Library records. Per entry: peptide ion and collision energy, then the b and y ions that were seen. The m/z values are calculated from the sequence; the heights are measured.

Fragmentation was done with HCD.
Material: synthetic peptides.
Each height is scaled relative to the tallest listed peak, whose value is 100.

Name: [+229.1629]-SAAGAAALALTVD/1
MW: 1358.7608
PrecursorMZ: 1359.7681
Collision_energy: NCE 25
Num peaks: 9
459.276 9 b3+
587.335 16 b5+
658.372 35 b6+
729.409 48 b7+
842.493 71 b8+
913.530 97 b9+
1026.615 100 b10+
1127.662 53 b11+
1226.731 21 b12+

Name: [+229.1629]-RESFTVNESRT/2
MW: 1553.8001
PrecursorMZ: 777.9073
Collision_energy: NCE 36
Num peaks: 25
120.066 2 y1+
276.167 6 y2+
363.199 100 y3+
386.271 30 b1+
425.735 7 b5++
475.269 4 b6++
492.241 4 y4+
515.314 10 b2+
532.290 19 b7++
596.812 28 b8++
602.346 3 b3+
606.284 4 y5+
640.328 13 b9++
705.353 13 y6+
718.378 62 b10++
749.414 4 b4+
806.400 7 y7+
850.462 5 b5+
949.530 6 b6+
953.469 5 y8+
1040.501 13 y9+
1063.573 9 b7+
1169.543 20 y10+
1192.616 29 b8+
1279.648 7 b9+

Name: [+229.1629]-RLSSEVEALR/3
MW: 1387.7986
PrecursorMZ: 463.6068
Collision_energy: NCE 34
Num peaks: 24
175.119 100 y1+
193.639 18 b1++
250.181 4 b2++
288.203 9 y2+
293.697 7 b3++
294.179 6 y5++
337.213 8 b4++
359.240 45 y3+
386.271 2 b1+
401.735 65 b5++
451.269 21 b6++
488.283 47 y4+
515.790 83 b7++
551.309 64 b8++
587.351 24 y5+
607.851 14 b9++
716.394 6 y6+
802.462 3 b5+
803.426 5 y7+
890.458 3 y8+
901.530 1 b6+
1003.542 2 y9+
1030.573 3 b7+
1101.610 3 b8+

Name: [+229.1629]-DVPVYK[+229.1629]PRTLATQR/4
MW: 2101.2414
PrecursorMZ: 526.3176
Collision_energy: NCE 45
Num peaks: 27
175.119 54 y1+
303.178 5 y2+
345.197 79 b1+
404.225 6 y3+
444.266 100 b2+
471.778 8 y8++
471.959 3 b8+++
475.262 12 y4+
505.641 3 b9+++
541.318 11 b3+
543.336 4 b10+++
553.668 17 y12+++
567.015 4 b11+++
580.858 16 b6++
586.691 7 y13+++
588.346 9 y5+
600.698 2 b12+++
629.384 2 b7++
640.387 20 b4+
643.384 4 b13+++
689.394 9 y6+
731.938 3 y10++
757.958 1 b9++
781.472 2 y11++
803.450 5 b5+
814.500 2 b10++
829.999 9 y12++

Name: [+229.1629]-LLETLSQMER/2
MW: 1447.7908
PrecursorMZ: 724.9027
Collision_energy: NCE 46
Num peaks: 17
175.119 100 y1+
304.162 10 y2+
343.254 68 b1+
435.202 9 y3+
456.338 34 b2+
563.261 5 y4+
585.381 60 b3+
650.293 8 y5+
686.429 57 b4+
763.377 4 y6+
799.513 14 b5+
864.424 16 y7+
886.545 8 b6+
993.467 8 y8+
1014.603 2 b7+
1106.551 9 y9+
1274.686 3 b9+

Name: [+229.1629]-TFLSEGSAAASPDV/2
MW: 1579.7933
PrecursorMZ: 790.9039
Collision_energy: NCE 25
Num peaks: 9
233.113 7 y2+
330.166 100 y3+
417.198 31 y4+
591.370 7 b3+
951.498 8 b7+
1022.536 17 b8+
1093.573 23 b9+
1164.610 35 b10+
1251.642 59 b11+

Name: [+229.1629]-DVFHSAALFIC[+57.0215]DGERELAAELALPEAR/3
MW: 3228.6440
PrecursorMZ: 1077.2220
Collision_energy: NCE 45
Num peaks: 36
175.119 37 y1+
246.156 50 y2+
345.197 100 b1+
364.700 15 b4++
375.199 2 y3+
408.216 21 b5++
443.735 19 b6++
444.266 45 b2+
472.251 20 y4+
479.253 31 b7++
535.795 7 b8++
585.336 7 y5+
591.334 51 b3+
609.329 4 b9++
656.373 8 y6+
719.904 4 y13++
728.393 16 b4+
769.457 13 y7+
803.400 1 b12++
812.936 12 y15++
815.425 10 b5+
886.462 11 b6+
898.499 5 y8+
957.499 14 b7+
969.536 12 y9+
1040.573 18 y10+
1070.583 5 b8+
1131.065 2 b18++
1153.658 11 y11+
1166.583 2 b19++
1172.602 1 y21++
1217.652 5 b9+
1231.105 2 b20++
1251.636 2 y23++
1282.700 7 y12+
1379.707 4 b23++

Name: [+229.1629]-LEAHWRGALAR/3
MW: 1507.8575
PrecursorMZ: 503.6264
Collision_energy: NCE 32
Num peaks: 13
175.119 100 y1+
246.156 6 y2+
322.204 5 y6++
340.700 17 b4++
343.254 18 b1+
359.240 5 y3+
415.243 11 y7++
430.277 6 y4+
433.740 6 b5++
472.297 56 b2+
483.773 7 y8++
487.299 61 y5+
511.790 11 b6++

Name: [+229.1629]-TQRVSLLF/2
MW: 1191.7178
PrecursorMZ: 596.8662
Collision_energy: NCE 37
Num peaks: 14
166.086 33 y1+
279.170 31 y2+
331.218 13 b1+
357.727 8 b4++
401.243 53 b5++
457.785 82 b6++
459.276 13 b2+
514.327 100 b7++
615.378 5 b3+
734.456 6 y6+
801.478 16 b5+
862.515 18 y7+
914.562 37 b6+
1027.646 10 b7+

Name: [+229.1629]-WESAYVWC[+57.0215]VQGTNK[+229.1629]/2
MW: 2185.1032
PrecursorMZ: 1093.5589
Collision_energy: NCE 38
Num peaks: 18
376.276 64 y1+
416.250 53 b1+
490.319 41 y2+
545.292 73 b2+
591.366 21 y3+
632.324 58 b3+
648.388 56 y4+
703.361 96 b4+
776.446 32 y5+
866.425 100 b5+
875.515 22 y6+
965.493 61 b6+
1035.545 25 y7+
1151.572 11 b7+
1221.625 23 y8+
1311.603 10 b8+
1320.693 9 y9+
1483.756 4 y10+

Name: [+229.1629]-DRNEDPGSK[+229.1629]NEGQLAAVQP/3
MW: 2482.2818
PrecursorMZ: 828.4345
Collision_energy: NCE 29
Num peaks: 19
116.071 20 y1+
244.129 5 y2+
343.198 1 y3+
345.197 2 b1+
372.696 3 b4++
430.209 100 b5++
729.391 2 b9++
786.413 2 b10++
850.934 6 b11++
859.411 29 b5+
879.445 2 b12++
934.981 2 y16++
943.474 10 b13++
1000.016 9 b14++
1035.534 20 b15++
1071.053 42 b16++
1120.587 27 b17++
1184.616 13 b18++
1624.886 2 y14+